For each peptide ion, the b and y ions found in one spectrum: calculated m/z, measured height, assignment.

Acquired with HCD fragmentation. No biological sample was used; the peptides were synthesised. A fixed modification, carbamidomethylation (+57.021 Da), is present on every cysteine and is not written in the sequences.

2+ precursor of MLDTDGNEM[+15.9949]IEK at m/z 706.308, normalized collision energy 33
1167.483 (Intensität 10000) y10
245.132 (Intensität 6899) b2
836.382 (Intensität 5400) y7
1052.456 (Intensität 4800) y9
951.409 (Intensität 4299) y8
360.159 (Intensität 4199) b3
536.275 (Intensität 1899) y4
147.113 (Intensität 1700) y1
276.155 (Intensität 1700) y2
389.239 (Intensität 1600) y3
1280.568 (Intensität 1600) y11
665.317 (Intensität 1500) y5
461.206 (Intensität 500) b4
576.233 (Intensität 400) b5
526.732 (Intensität 300) y9^2
876.340 (Intensität 300) b8
640.787 (Intensität 200) y11^2

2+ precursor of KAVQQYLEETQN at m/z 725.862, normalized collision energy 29
831.472 (Intensität 10000) b7
261.119 (Intensität 8799) y2
960.515 (Intensität 8701) b8
1089.557 (Intensität 7798) b9
133.061 (Intensität 6899) y1
718.388 (Intensität 6099) b6
362.167 (Intensität 5400) y3
299.208 (Intensität 3899) b3
1190.605 (Intensität 3701) b10
555.325 (Intensität 3601) b5
595.806 (Intensität 3101) b10^2
427.266 (Intensität 2100) b4
480.761 (Intensität 1899) b8^2
545.282 (Intensität 1899) b9^2
416.240 (Intensität 1500) b7^2
359.698 (Intensität 1200) b6^2
491.210 (Intensität 1000) y4
620.252 (Intensität 1000) y5
200.139 (Intensität 800) b2
733.336 (Intensität 700) y6
896.400 (Intensität 500) y7
659.836 (Intensität 400) b11^2
1318.664 (Intensität 400) b11
1024.458 (Intensität 200) y8
1152.517 (Intensität 200) y9

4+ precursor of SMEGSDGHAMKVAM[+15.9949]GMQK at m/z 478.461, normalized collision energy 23
564.922 (Intensität 10000) y16^3
521.907 (Intensität 5171) y15^3
219.080 (Intensität 2759) b2
681.306 (Intensität 1552) y6
608.602 (Intensität 1379) y17^3
610.269 (Intensität 1207) y5
624.307 (Intensität 1035) y11^2
435.547 (Intensität 862) y12^3
652.817 (Intensität 690) y12^2
782.357 (Intensität 690) y15^2
502.900 (Intensität 517) y14^3
555.777 (Intensität 517) y10^2
710.331 (Intensität 517) y13^2
348.122 (Intensität 345) b3
390.691 (Intensität 345) y7^2
520.258 (Intensität 345) y9^2
753.847 (Intensität 345) y14^2
780.374 (Intensität 345) y7
147.113 (Intensität 172) y1
473.890 (Intensität 172) y13^3